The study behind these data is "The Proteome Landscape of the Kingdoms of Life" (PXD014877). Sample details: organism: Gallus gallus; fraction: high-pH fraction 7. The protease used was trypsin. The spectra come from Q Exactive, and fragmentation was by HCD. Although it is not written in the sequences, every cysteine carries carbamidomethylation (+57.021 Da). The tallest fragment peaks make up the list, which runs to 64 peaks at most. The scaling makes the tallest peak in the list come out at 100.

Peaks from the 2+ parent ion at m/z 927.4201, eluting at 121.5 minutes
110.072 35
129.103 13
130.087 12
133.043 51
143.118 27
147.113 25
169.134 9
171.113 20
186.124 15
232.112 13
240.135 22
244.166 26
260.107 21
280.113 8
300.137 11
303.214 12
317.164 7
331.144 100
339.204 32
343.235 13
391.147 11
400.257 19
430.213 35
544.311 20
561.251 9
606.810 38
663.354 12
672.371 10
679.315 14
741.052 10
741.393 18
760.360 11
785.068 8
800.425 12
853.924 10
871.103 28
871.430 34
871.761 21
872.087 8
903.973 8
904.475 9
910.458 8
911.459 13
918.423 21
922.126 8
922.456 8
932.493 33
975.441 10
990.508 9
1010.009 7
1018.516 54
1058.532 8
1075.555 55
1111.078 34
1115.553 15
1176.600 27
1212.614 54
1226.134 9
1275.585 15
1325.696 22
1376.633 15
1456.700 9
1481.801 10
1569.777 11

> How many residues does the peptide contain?
Residue count: 16.

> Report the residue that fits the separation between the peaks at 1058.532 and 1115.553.
Taking the difference yields 57.021, in agreement with glycine (G), residue mass 57.021.

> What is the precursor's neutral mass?
1852.826 Da, obtained as 2 × (m/z − 1.00728).

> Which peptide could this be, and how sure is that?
{"VACFTCGGQLSNWEPK": 0.99}

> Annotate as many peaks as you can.
b3 331.144
C(cam) immonium 133.043
a2 143.118
y2 244.166
y1 147.113
precursor-H2O++ 918.423
b2 171.113
y12 1376.633
y10 1115.553
y11 1275.585
y1-H2O 129.103
y1-NH3 130.087
y6 760.360
b5-H2O 561.251
y9 1058.532

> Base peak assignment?
The signal at m/z 331.144 is annotated b3: the first 3 residues (VAC), charge 1+.